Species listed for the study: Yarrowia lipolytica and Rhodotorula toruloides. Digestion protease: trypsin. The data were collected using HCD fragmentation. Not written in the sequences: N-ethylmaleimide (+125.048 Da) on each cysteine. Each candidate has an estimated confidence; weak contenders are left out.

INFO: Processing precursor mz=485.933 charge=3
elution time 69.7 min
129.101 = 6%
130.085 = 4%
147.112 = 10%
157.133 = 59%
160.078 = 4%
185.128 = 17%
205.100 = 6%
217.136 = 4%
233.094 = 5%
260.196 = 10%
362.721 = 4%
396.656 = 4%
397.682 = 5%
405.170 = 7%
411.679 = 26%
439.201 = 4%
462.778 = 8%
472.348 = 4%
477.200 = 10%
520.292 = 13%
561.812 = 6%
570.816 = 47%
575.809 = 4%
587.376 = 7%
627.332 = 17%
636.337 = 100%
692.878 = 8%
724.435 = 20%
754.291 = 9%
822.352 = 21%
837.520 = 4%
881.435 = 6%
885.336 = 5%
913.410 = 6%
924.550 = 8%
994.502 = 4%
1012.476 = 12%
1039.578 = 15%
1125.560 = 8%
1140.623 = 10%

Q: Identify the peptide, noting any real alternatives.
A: ALMTDSLHDLVLK
Certainty: 99%

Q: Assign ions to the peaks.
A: {"129.101": "y1-18", "130.085": "y1-17", "147.112": "y1", "157.133": "a2", "185.128": "b2", "205.100": "MT-28 internal", "233.094": "MT internal", "260.196": "y2", "362.721": "y6^2+", "462.778": "y8^2+", "472.348": "y4", "520.292": "y9^2+", "561.812": "y10-18^2+", "570.816": "y10^2+", "587.376": "y5", "627.332": "y11-18^2+", "636.337": "y11^2+", "692.878": "y12^2+", "724.435": "y6", "837.520": "y7", "924.550": "y8", "1039.578": "y9", "1140.623": "y10"}

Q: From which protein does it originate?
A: Integrase zinc-binding domain-containing protein (Rt10032_c04g2037, A0A511KCC2, Rhodotorula toruloides), residues 308 to 320 (shared; other genes: 2).

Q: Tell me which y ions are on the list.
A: y1, y2, y4, y5, y6, y7, y8, y9, y10, y11 and y12.

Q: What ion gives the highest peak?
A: m/z 636.337 is assigned as y11^2+, that is, the last 11 residues (MTDSLHDLVLK), charge 2+.